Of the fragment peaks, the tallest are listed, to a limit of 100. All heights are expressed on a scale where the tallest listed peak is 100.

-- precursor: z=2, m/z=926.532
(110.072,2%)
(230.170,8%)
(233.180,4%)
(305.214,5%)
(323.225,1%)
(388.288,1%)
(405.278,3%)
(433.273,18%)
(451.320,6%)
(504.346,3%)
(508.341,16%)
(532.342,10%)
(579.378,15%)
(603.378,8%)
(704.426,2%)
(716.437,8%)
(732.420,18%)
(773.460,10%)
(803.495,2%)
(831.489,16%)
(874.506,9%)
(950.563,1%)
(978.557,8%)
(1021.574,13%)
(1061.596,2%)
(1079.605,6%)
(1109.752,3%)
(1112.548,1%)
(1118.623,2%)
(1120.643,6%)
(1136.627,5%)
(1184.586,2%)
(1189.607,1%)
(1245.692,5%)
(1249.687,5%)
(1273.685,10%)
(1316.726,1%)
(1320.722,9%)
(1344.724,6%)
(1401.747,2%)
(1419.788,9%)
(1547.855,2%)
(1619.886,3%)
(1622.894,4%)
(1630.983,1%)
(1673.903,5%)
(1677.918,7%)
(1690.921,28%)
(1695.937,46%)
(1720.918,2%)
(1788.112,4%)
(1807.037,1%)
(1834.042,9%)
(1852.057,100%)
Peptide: [+304.2071]-QVAEVFTGHAGK[+304.2071] 99%
PTMs: a TMTpro tag on the N-terminus and a TMTpro tag on K12
Calculated mass: 1851.0500 Da
Bond coverage: 11 of 11
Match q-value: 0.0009
Source protein: ATP synthase subunit beta (ATP5F1B, A0A9F2N623)
Position in protein: 471-482
Organism: Python bivittatus
Measured neutral mass: 1851.049 Da
Specificity: one end was not made by the enzyme
Peak identities:
m/z 110.072: Imm-H
m/z 305.214: tag ion
m/z 405.278: a1
m/z 433.273: b1
m/z 451.320: y1
m/z 504.346: a2
m/z 508.341: y2
m/z 532.342: b2
m/z 579.378: y3
m/z 603.378: b3
m/z 704.426: a4
m/z 716.437: y4
m/z 732.420: b4
m/z 773.460: y5
m/z 803.495: a5
m/z 831.489: b5
m/z 874.506: y6
m/z 950.563: a6
m/z 978.557: b6
m/z 1021.574: y7
m/z 1061.596: b7-H2O
m/z 1079.605: b7
m/z 1118.623: b8-H2O
m/z 1120.643: y8
m/z 1136.627: b8
m/z 1245.692: a9
m/z 1249.687: y9
m/z 1273.685: b9
m/z 1316.726: a10
m/z 1320.722: y10
m/z 1344.724: b10
m/z 1401.747: b11
m/z 1419.788: y11
m/z 1852.057: prec

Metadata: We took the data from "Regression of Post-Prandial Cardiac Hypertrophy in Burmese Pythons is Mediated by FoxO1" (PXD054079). The material is from Python bivittatus. Sample details: material: heart ventricle tissue; mixed: pooled feeding timepoints (TMT multiplex). The peptides result from digestion with trypsin. Mass spectrometer used: Q Exactive HF-X. Charge deconvolution was applied to those fragments whose charge was readable.